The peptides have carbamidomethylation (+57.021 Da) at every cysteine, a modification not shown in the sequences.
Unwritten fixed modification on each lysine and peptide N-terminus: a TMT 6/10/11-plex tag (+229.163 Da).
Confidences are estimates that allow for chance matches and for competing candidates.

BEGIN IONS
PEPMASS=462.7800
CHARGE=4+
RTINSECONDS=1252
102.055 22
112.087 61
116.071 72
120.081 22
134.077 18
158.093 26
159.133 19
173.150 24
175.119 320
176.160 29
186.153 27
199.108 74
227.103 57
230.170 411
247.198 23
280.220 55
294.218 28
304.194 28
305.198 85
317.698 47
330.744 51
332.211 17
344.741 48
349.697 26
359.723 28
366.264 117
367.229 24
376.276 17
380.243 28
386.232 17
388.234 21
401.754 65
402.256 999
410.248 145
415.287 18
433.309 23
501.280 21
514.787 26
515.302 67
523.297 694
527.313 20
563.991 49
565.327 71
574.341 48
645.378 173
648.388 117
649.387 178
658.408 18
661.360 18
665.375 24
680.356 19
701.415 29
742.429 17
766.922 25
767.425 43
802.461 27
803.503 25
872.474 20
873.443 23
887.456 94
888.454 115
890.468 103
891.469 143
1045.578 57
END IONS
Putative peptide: KTDPETGKER, highly likely, 90%
Molecular formula: C71[13C]12H141N18[15N]3O25 | Mass error: +10.1 ppm | Explained intensity: 63% | Backbone bonds with an ion: 6 of 9 | From protein: Glycerol-3-phosphate dehydrogenase, mitochondrial (Gpd2, Q64521) | Position in protein: 255-264
What each peak is: 175.119 [y1 +R], 359.723 [y4^2 +GKE], 410.248 [y5^2 +T], 1045.578 [y7 +PE], 523.297 [y7^2], 294.218 [b1^2 +K], 344.741 [b2^2 +T], 803.503 [b3 +D], 402.256 [b3^2], 515.302 [b5^2 +PE], 158.093 [y1-NH3], 701.415 [y4-NH3], 802.461 [y5-NH3], 514.787 [y7-NH3^2], 199.108 [internal-PE-CO], 227.103 [internal-PE], 415.287 [internal-GK], 645.378 [internal-ETGK], 742.429 [internal-PETGK], 102.055 [immonium E], 112.087 [immonium R-NH3], 230.170 [tag ion]

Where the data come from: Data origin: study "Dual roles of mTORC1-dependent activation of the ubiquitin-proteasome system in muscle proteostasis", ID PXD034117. Organism: Mus musculus. Experimental condition: material: skeletal muscle. The digest was prepared with trypsin. Source instrument: Q Exactive HF.